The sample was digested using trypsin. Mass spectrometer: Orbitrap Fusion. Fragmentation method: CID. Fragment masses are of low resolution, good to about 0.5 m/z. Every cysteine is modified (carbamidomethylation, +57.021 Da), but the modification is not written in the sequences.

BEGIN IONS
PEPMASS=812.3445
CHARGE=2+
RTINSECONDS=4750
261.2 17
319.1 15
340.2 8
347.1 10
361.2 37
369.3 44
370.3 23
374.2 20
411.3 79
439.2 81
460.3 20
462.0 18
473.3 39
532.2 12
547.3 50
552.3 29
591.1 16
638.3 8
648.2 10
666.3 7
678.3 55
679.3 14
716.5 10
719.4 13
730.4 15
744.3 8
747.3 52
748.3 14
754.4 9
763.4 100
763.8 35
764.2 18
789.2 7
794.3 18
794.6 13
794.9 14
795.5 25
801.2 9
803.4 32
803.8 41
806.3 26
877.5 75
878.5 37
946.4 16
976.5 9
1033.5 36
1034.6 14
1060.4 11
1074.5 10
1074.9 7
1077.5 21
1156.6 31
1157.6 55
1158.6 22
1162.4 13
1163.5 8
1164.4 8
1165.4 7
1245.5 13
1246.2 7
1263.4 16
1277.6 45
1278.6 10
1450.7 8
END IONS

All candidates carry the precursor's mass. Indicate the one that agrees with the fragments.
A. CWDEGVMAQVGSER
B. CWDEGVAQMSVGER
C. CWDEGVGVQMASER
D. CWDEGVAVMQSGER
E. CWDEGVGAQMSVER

Option B: CWDEGVAQMSVGER. Per candidate, the matched b and y ions number 15 for A, 20 for B, 12 for C, 14 for D and 12 for E.

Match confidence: 99%
Fragment ions: 319.1: a2, 347.1: b2, 361.2: y3, 439.2: y8++, 460.3: y4, 462.0: b3, 547.3: y5, 591.1: b4, 648.2: b5, 678.3: y6, 679.3: y6 13C, 719.4: a6, 747.3: b6, 748.3: b6 13C, 803.8: parent-H2O++, 806.3: y7, 877.5: y8, 878.5: y8 13C, 946.4: b8, 976.5: y9, 1033.5: y10, 1034.6: y10 13C, 1060.4: b9-NH3, 1077.5: b9, 1245.5: b11-H2O, 1263.4: b11, 1277.6: y12, 1278.6: y12 13C